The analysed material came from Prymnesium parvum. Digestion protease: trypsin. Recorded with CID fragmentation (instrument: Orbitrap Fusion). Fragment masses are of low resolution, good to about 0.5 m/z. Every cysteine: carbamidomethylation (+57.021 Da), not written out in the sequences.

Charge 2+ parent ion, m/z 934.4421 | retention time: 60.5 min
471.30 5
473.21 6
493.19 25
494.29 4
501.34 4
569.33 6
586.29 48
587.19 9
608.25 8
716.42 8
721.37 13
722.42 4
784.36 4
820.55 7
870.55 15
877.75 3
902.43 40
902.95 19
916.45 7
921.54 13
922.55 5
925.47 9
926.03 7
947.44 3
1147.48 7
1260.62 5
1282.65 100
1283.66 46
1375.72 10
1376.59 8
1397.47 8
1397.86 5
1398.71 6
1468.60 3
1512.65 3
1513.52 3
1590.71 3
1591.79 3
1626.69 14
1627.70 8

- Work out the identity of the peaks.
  {"y4": 493.19, "y5": 608.25, "y6": 721.37, "y7": 820.55, "y8": 921.54, "y11": 1282.65, "y12": 1397.47, "y13": 1512.65, "y14": 1626.69, "b4": 471.30, "b5": 586.29, "b7": 784.36, "b8": 947.44, "b10": 1147.48, "b11": 1260.62, "b12": 1375.72, "b5-NH3": 569.33, "p-H2O^2+": 925.47, "y4 13C": 494.29, "b5 13C": 587.19, "y6 13C": 722.42, "y8 13C": 922.55, "y11 13C": 1283.66, "b12 13C": 1376.59, "y13 13C": 1513.52, "y14 13C": 1627.70}

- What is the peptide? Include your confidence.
  IKNDDPTYTVLDASCR
Assignment confidence: 99%
Runners-up: -

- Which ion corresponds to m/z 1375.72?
  Ion: b12. m/z: 1375.72. Corresponds to the first 12 residues (IKNDDPTYTVLD), charge 1+.